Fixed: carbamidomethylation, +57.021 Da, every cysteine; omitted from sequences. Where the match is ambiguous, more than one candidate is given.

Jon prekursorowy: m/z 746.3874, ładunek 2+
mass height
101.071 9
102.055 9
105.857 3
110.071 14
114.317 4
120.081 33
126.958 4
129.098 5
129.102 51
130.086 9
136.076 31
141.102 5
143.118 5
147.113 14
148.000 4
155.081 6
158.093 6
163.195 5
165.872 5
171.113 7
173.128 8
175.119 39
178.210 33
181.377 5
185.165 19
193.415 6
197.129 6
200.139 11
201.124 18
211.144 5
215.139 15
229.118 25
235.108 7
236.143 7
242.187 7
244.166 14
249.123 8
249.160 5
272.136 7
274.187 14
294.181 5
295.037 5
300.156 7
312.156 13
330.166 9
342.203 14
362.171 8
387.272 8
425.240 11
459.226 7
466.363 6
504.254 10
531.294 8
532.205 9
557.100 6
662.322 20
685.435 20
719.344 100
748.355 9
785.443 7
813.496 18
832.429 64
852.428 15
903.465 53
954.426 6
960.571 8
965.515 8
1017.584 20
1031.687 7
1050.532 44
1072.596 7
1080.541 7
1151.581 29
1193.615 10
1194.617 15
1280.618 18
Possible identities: unidentified
Observed mass: 1490.760 Da

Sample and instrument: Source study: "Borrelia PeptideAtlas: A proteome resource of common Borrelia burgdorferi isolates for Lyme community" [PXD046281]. Organism(s): Borreliella burgdorferi. Experimental condition: run type: fraction series; strain: B31-5A4; extract: total proteome, high pH reversed-phase fractionation; fraction: fraction 9.